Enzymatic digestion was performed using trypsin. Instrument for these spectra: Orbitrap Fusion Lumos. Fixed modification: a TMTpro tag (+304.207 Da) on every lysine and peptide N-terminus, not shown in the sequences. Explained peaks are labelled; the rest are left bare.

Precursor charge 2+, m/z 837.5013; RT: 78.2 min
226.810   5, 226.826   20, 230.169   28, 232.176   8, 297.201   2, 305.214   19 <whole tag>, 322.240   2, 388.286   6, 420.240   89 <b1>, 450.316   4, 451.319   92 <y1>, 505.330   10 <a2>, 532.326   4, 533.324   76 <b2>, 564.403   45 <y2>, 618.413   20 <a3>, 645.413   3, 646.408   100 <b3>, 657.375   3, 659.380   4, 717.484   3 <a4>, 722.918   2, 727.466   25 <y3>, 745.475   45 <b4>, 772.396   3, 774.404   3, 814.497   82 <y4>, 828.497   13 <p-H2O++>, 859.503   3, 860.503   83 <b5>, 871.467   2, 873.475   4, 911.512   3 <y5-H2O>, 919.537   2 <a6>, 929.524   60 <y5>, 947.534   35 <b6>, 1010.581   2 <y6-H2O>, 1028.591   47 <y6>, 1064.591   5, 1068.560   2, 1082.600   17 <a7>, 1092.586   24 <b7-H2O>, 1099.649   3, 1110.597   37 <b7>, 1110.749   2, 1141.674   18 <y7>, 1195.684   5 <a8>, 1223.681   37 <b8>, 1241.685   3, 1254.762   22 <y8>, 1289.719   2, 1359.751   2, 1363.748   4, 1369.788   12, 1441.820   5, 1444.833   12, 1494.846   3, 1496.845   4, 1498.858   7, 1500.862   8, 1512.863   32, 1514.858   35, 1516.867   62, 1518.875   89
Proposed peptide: DLIVDSYIK
How sure: confident
Modifications: only the fixed ones
Error: -1.0 ppm
Intensity explained: 72%
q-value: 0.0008
Neutral mass: 1672.988 Da